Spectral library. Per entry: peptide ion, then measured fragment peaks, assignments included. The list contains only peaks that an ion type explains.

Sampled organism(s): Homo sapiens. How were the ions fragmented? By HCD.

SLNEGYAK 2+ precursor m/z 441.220
129.102 4 y1-18
130.086 1 y1-17
136.076 2 imm Y
147.113 6 y1
173.128 100 a2
201.123 14 b2
218.150 7 y2
228.133 1 int LN
244.092 8 int NE
301.114 7 int NEG
381.211 3 y3
397.707 1 y7^2
438.235 16 y4
464.177 4 int NEGY
549.268 2 y5-18
567.276 11 y5
646.284 1 b6-18
664.292 16 b6
681.319 77 y6
794.403 3 y7
Certainty: 99%

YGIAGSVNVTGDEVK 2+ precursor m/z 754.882
129.103 5 y1-18
136.075 38 imm Y
185.129 5 int IA
221.091 36 b2
334.174 57 b3
405.213 7 b4
547.269 12 y5
648.321 46 y6
747.393 23 y7
861.422 57 y8
960.492 12 y9
1047.532 25 y10
1104.554 100 y11
1175.586 86 y12
Certainty: 99%